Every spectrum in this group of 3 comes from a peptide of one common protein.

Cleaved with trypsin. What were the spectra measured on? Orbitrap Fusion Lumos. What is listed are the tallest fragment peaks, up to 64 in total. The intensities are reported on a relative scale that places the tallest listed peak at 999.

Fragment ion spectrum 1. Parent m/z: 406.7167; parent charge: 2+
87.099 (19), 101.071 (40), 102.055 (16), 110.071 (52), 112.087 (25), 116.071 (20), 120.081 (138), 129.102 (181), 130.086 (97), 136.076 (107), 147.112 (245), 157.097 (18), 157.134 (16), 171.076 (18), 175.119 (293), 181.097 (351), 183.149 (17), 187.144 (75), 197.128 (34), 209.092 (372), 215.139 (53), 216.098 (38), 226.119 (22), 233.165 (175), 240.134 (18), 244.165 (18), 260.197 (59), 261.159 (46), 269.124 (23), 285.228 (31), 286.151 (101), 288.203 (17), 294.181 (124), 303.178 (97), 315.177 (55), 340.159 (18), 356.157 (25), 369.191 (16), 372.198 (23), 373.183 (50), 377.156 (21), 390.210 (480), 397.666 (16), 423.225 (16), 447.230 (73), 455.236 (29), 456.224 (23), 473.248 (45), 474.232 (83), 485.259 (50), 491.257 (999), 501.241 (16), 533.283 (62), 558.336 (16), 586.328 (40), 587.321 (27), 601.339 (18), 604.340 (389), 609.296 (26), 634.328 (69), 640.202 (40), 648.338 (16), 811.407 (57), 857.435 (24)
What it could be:
* (pyro)-QPITSQR [secure]
Fragment matches: Q immonium = 101.071, R-NH3 immonium = 112.087, y1 = 175.119, a2 = 181.097, int. IT-CO = 187.144, int. IT-H2O = 197.128, b2 = 209.092, int. IT = 215.139, int. SQ = 216.098, y2-NH3 = 286.151, a3 = 294.181, y2 = 303.178, y3-H2O = 372.198, y3-NH3 = 373.183, y3 = 390.210, b4 = 423.225, y4-H2O = 473.248, y4-NH3 = 474.232, y4 = 491.257, y5-H2O = 586.328, y5 = 604.340

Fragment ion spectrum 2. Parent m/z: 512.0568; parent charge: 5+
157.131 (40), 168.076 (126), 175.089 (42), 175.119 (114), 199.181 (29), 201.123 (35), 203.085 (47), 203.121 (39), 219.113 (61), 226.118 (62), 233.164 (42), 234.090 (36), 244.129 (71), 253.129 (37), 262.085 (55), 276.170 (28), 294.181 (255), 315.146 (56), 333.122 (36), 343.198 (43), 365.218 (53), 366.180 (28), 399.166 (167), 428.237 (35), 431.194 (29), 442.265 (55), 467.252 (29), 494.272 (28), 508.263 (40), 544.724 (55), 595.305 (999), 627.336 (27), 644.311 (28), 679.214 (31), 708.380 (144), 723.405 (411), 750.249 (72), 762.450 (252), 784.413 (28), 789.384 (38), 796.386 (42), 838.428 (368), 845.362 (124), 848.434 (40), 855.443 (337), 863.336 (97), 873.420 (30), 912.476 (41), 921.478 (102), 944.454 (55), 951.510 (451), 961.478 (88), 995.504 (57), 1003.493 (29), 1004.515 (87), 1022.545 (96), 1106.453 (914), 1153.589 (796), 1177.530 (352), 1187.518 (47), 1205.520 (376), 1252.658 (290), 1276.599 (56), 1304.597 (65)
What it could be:
* C(cam)TAC(cam)GEAIKDVVVMALDKPWHR [secure]
Fragment matches: int. MA-CO = 175.089, y1 = 175.119, int. MA = 203.085, a2 = 234.090, int. KD = 244.129, b2 = 262.085, b3 = 333.122, int. KDV = 343.198, int. MALD = 431.194, int. EAIK = 442.265, y7-H2O²⁺ = 467.252, b10-H2O²⁺ = 544.724, y4 = 595.305, b6 = 679.214, y5 = 723.405, b7 = 750.249, y6 = 838.428, b8 = 863.336, y7 = 951.510, y8 = 1022.545, b10 = 1106.453, y9 = 1153.589, a11 = 1177.530, b11-H2O = 1187.518, b11 = 1205.520, y10 = 1252.658, a12 = 1276.599, b12 = 1304.597

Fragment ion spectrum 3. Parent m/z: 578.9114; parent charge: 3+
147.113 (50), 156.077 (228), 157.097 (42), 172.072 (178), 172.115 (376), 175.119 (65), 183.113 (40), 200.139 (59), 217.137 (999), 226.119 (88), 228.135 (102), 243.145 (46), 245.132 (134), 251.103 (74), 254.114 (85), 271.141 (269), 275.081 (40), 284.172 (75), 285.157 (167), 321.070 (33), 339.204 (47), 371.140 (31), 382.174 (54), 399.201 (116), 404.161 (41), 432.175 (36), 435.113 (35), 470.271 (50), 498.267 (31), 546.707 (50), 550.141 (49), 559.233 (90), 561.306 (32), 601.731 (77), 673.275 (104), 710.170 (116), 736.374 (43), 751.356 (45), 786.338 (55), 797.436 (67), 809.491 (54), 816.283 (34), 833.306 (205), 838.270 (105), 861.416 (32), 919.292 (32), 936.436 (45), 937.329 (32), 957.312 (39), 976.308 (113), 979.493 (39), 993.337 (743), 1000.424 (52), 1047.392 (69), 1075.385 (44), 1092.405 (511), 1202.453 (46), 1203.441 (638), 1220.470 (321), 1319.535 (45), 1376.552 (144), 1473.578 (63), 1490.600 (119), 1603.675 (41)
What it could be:
* MINGVQVC(cam)C(cam)NC(cam)DKH [secure]
Fragment matches: y1 = 156.077, int. GV = 157.097, int. NG = 172.072, int. IN-CO = 200.139, a2 = 217.137, int. IN = 228.135, b2 = 245.132, int. NGV = 271.141, int. C(cam)N = 275.081, y2 = 284.172, int. ING = 285.157, int. C(cam)C(cam) = 321.070, y3-NH3 = 382.174, y3 = 399.201, int. C(cam)DK = 404.161, int. C(cam)C(cam)N = 435.113, y8²⁺ = 546.707, int. C(cam)NC(cam)D = 550.141, y4 = 559.233, y9-H2O²⁺ = 601.731, y5 = 673.275, y6-NH3 = 816.283, y6 = 833.306, y7-NH3 = 976.308, y7 = 993.337, y8-NH3 = 1075.385, y8 = 1092.405, y9-H2O = 1202.453, y9-NH3 = 1203.441, y9 = 1220.470, y10 = 1319.535, y11 = 1376.552, y12-NH3 = 1473.578, y12 = 1490.600, y13 = 1603.675

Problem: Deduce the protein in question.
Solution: LIM zinc-binding domain-containing protein (g.16566, A0A1B6FL25, Cuerna arida).

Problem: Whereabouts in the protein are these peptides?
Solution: QPITSQR (47-53), CTACGEAIKDVVVMALDKPWHR (75-96), MINGVQVCCNCDKH (174-187).

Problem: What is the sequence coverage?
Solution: Covered: 43 of 187 residues = 23%.